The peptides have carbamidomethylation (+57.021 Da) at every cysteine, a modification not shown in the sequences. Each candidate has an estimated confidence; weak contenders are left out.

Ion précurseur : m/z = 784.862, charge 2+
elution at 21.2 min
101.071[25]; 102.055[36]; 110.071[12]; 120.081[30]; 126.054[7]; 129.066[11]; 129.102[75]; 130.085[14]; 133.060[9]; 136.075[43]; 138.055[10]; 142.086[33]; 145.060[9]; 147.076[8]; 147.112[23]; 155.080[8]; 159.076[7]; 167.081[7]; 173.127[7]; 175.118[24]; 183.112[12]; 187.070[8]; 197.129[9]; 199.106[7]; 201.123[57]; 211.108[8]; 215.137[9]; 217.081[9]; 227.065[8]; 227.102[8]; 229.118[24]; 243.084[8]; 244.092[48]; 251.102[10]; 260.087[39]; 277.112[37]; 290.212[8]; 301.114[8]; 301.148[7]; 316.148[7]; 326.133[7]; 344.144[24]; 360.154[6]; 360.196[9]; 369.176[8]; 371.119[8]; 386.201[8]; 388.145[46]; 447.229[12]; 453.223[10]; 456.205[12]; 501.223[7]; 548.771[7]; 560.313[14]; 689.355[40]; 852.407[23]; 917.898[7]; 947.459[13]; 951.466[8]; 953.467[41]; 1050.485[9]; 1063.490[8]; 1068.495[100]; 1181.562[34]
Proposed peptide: SGDQIDTYELSGGAR [99%]
Mods: none; Formula: C64H101N19O27; Theoretical neutral mass: 1567.7114 Da; Matched intensity: 44%; Bonds covered: 11 of 14; Source protein: Dynamin-1 (DNM1, Q05193); Residues: 347-361; Protein's organism: Homo sapiens; Precursor neutral mass: 1567.709 Da; Residues the ladder does not order: S1-G2, G12-A14
Fragment assignments:
101.071[25] (immonium Q); 102.055[36] (immonium E); 110.071[12] (none); 120.081[30] (none); 126.054[7] (none); 129.066[11] (none); 129.102[75] (none); 130.085[14] (none); 133.060[9] (none); 136.075[43] (immonium Y); 138.055[10] (none); 142.086[33] (none); 145.060[9] (b2); 147.076[8] (none); 147.112[23] (none); 155.080[8] (none); 159.076[7] (none); 167.081[7] (none); 173.127[7] (none); 175.118[24] (y1); 183.112[12] (none); 187.070[8] (none); 197.129[9] (none); 199.106[7] (none); 201.123[57] (none); 211.108[8] (none); 215.137[9] (none); 217.081[9] (none); 227.065[8] (none); 227.102[8] (none); 229.118[24] (none); 243.084[8] (none); 244.092[48] (none); 251.102[10] (none); 260.087[39] (b3); 277.112[37] (none); 290.212[8] (none); 301.114[8] (GDQ internal); 301.148[7] (none); 316.148[7] (none); 326.133[7] (none); 344.144[24] (none); 360.154[6] (none); 360.196[9] (y4); 369.176[8] (none); 371.119[8] (b4-NH3); 386.201[8] (none); 388.145[46] (b4); 447.229[12] (y5); 453.223[10] (none); 456.205[12] (none); 501.223[7] (b5); 548.771[7] (none); 560.313[14] (y6); 689.355[40] (y7); 852.407[23] (y8); 917.898[7] (none); 947.459[13] (none); 951.466[8] (none); 953.467[41] (y9); 1050.485[9] (y10-H2O); 1063.490[8] (none); 1068.495[100] (y10); 1181.562[34] (y11)

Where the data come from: Species sampled: Homo sapiens. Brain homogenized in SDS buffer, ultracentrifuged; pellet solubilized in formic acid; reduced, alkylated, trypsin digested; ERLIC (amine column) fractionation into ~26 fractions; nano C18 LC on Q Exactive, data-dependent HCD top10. Conditions of this sample: run type: fraction series; material: post-mortem brain tissue; clinical group: dementia; fraction: ERLIC fraction 18. How were the ions fragmented? By HCD.